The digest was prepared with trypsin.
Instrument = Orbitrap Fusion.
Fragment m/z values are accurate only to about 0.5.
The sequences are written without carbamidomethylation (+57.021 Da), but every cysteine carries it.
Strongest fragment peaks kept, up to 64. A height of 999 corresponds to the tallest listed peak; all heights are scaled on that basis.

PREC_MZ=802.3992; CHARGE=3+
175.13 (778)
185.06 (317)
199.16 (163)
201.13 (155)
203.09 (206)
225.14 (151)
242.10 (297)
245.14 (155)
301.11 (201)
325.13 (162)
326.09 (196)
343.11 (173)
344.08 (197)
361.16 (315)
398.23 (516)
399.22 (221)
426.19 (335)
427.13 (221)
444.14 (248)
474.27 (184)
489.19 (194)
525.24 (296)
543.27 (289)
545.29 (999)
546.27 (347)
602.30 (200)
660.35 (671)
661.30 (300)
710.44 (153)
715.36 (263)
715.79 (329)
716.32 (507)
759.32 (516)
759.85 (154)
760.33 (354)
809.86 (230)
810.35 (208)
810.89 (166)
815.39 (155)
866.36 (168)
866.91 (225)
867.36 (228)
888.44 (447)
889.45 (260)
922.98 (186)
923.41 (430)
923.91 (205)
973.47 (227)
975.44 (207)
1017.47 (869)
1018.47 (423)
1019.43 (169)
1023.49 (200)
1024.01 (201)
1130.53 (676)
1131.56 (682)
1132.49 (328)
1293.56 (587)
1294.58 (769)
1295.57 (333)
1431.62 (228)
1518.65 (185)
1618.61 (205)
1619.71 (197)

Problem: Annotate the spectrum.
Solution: 175.13 -> y1; 185.06 -> b2-H2O; 203.09 -> b2; 242.10 -> b3-H2O; 343.11 -> b4-H2O or y3-H2O; 344.08 -> y3-NH3 or b4-NH3; 361.16 -> y3 or b4; 444.14 -> b5-H2O; 474.27 -> y4; 543.27 -> b6-H2O; 545.29 -> y5; 546.27 -> y5 isotope; 660.35 -> y6; 661.30 -> y6 isotope; 715.79 -> y12 2+; 759.85 -> y13 2+ or b14 2+; 809.86 -> y14 2+; 815.39 -> b15-H2O 2+ or b15-NH3 2+; 866.91 -> y15 2+; 888.44 -> y8 or b9; 923.41 -> y16 2+; 975.44 -> b10; 1017.47 -> y9; 1018.47 -> y9 isotope; 1023.49 -> y18 2+ or b19 2+; 1130.53 -> y10; 1293.56 -> y11; 1618.61 -> y14; 1619.71 -> y14 isotope

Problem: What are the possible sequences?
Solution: DSGTTVLITSHYLEEVDALADR
Certainty: 99%

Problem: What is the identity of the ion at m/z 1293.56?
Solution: Peak m/z 1293.56 -> y11: the last 11 residues (YLEEVDALADR), charge 1+.

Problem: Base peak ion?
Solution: The m/z 545.29 peak is y5, meaning the last 5 residues (ALADR), charge 1+.

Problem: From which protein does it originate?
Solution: Daunorubicin resistance ABC transporter ATPase subunit (Tery_4160, Q10X58), residues 183 to 204.

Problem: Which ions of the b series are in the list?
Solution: b2 and b10.